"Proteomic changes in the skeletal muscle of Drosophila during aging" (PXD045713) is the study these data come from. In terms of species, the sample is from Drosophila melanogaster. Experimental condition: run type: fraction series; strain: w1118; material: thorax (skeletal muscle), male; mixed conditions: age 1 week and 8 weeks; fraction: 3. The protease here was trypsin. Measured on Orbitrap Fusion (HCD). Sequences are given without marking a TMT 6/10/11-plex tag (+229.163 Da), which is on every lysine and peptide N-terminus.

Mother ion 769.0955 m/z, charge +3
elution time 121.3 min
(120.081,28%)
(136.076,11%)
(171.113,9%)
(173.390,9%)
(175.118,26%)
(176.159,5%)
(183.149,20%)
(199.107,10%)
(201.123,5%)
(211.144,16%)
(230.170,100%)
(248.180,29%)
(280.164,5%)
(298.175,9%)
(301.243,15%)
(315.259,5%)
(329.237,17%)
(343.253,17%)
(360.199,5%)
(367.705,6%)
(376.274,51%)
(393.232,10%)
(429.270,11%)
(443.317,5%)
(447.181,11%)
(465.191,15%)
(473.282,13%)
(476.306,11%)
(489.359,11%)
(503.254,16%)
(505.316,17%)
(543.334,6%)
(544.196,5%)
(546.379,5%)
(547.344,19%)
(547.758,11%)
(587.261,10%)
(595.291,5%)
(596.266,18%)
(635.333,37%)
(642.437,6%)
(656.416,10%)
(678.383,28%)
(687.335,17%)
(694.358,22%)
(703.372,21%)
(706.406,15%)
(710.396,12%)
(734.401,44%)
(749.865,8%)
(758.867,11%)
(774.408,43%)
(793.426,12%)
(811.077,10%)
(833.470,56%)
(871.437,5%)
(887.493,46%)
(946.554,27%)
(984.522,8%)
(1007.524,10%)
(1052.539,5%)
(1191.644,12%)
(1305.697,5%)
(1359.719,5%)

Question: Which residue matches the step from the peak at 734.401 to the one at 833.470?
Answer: The gap amounts to 99.069; the matching residue is valine (V) at residue mass 99.068.

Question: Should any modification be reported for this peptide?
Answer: No, there is none to report.

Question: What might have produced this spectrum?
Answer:
* YQNVVISTGNIIATELGQR [almost certain, 99%]

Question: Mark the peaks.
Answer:
230.170  whole tag
833.470  b5
887.493  y8
734.401  b4
774.408  y7
635.333  b3
946.554  b6
175.118  y1
703.372  y6
706.406  a4
473.282  y4
1191.644  b9
136.076  imm Y
393.232  b1
1305.697  b10
1359.719  y13
360.199  y3